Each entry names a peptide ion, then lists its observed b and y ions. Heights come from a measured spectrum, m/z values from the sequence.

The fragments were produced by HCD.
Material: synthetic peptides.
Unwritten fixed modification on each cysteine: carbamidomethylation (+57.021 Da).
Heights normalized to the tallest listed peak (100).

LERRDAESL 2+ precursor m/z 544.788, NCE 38
132.10(10) y1
219.13(13) y2
243.13(2) b2
278.17(4) b4++
335.69(31) b5++
371.20(3) b6++
399.24(1) b3
423.73(18) y7++
435.73(14) b7++
479.24(8) b8++
488.25(100) y8++
690.34(2) y6

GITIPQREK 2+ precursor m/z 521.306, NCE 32
147.11(2) y1
171.11(11) b2
272.16(34) b3
329.19(20) y5++
385.73(4) y6++
432.26(1) y3
436.25(5) y7++
560.32(2) y4
657.37(100) y5
770.45(8) y6
871.50(16) y7

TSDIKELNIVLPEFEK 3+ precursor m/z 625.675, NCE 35
147.11(6) y1
189.09(9) b2
276.16(5) y2
304.11(9) b3
325.16(13) y5++
417.20(5) b4
423.22(26) y3
451.23(6) b8++
507.78(3) b9++
545.29(3) b5
552.27(8) y4
649.32(100) y5
674.34(7) b6
729.91(2) y12++
762.40(52) y6
787.42(9) b7
861.47(28) y7
901.46(47) b8
974.56(4) y8
1014.55(21) b9
1088.60(3) y9
1113.61(4) b10
1201.68(1) y10
1330.73(2) y11

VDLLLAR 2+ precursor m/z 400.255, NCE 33
175.12(54) y1
215.10(37) b2
246.16(17) y2
328.19(9) b3
359.24(64) y3
472.32(71) y4
585.41(99) y5
700.44(100) y6

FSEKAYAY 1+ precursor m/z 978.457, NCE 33
235.11(24) b2
364.15(14) b3
492.25(34) b4
563.28(100) b5
615.31(15) y5
726.35(41) b6
797.38(34) b7

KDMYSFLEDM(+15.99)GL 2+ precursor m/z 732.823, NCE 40
132.10(91) y1
189.12(84) y2
244.13(100) b2
336.16(44) y3
375.17(56) b3
451.19(11) y4
538.23(33) b4
625.27(23) b5
772.33(73) b6
885.42(34) b7
1129.49(31) b9

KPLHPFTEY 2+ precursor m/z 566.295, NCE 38
182.08(79) y1
226.15(12) b2
238.65(3) b4++
287.18(3) b5++
311.12(4) y2
339.24(19) b3
360.71(6) b6++
411.24(3) b7++
412.17(8) y3
475.76(3) b8++
476.30(100) b4
573.35(6) b5
656.29(23) y5
720.42(13) b6
793.35(3) y6
821.47(13) b7
950.51(11) b8
1003.49(8) y8

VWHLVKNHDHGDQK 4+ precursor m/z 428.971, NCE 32
147.11(48) y1
275.17(100) y2
286.15(21) b2
292.64(20) y5++
350.16(4) y6++
390.20(11) y3
418.69(14) y7++
423.21(69) b3
447.22(51) y4
475.71(17) y8++
476.58(70) y12+++
536.30(30) b4
538.60(42) y13+++
539.75(32) y9++
584.28(72) y5
589.29(42) y10++
635.37(4) b5
645.83(79) y11++
699.31(25) y6
714.36(30) y12++
836.36(17) y7
950.41(20) y8
1078.50(10) y9

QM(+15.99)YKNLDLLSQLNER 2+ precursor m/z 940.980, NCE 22
746.38(67) y6
859.46(33) y7
972.55(100) y8
1087.57(67) y9
1200.66(33) y10
1314.70(100) y11

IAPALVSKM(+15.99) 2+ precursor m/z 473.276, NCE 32
166.05(26) y1
185.13(23) b2
282.18(40) b3
294.15(22) y2
353.22(3) b4
381.18(22) y3
381.21(100) y7++
416.73(3) y8++
466.30(1) b5
480.25(44) y4
593.33(67) y5
664.37(54) y6
761.42(29) y7
832.46(5) y8

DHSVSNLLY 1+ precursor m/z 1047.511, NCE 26
253.09(12) b2
340.13(15) b3
439.19(21) b4
526.23(15) b5
640.27(27) b6
753.35(100) b7
795.42(3) y7
866.44(88) b8
932.48(4) y8

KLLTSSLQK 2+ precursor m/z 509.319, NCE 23
147.11(24) y1
242.19(25) b2
275.17(7) y2
355.27(17) b3
388.26(2) y3
436.27(2) b8++
456.32(6) b4
475.29(5) y4
543.35(4) b5
562.32(14) y5
630.38(4) b6
663.37(42) y6
743.47(11) b7
776.45(100) y7
871.52(24) b8
889.54(84) y8

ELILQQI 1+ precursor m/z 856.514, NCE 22
243.13(16) b2
260.16(27) y2
356.22(47) b3
388.22(37) y3
469.30(30) b4
501.30(47) y4
597.36(74) b5
614.39(29) y5
725.42(100) b6

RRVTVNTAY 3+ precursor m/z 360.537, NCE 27
182.08(44) y1
253.12(2) y2
306.70(6) b5++
363.72(26) b6++
414.25(100) b7++
449.76(62) b8++
726.44(1) b6
827.48(1) b7